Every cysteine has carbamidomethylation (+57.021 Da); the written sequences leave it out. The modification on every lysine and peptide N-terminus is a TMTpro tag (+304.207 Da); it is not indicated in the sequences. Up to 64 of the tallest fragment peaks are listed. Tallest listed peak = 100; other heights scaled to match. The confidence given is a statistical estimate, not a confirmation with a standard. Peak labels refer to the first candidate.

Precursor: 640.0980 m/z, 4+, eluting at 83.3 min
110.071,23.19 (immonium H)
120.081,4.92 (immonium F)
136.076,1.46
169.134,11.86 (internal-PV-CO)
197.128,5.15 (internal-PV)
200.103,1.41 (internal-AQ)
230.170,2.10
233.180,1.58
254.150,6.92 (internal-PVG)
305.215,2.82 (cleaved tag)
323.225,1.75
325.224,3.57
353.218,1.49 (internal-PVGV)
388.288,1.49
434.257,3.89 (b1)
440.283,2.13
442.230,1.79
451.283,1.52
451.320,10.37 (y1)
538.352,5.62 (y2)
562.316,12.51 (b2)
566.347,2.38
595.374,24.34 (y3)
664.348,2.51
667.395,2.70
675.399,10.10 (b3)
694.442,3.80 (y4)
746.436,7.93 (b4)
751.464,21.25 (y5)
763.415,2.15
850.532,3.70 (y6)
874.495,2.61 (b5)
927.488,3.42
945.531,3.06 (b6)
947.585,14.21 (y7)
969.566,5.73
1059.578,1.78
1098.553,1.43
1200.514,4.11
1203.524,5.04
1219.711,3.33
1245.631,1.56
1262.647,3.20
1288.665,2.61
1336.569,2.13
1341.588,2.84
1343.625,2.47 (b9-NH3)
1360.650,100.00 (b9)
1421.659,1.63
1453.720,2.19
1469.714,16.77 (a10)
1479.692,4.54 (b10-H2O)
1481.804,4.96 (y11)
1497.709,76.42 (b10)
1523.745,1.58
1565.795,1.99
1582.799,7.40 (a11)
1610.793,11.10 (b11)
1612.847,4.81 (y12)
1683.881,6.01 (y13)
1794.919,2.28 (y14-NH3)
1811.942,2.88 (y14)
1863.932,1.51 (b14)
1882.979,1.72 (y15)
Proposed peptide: EQLAQAMFDHIPVGVGSK + a sodium ion in place of a proton (+21.982 Da) (site open)
Conf.: 90%
Alternatives: none found
Taxon: Rattus norvegicus

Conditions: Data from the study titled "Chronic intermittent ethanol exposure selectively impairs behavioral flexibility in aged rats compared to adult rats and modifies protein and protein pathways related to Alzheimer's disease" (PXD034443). organism=Rattus norvegicus. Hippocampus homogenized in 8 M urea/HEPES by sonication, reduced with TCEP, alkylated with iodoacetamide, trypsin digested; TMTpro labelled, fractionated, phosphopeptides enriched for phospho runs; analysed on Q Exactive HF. The proteins were cleaved with trypsin. The data come from Q Exactive HF.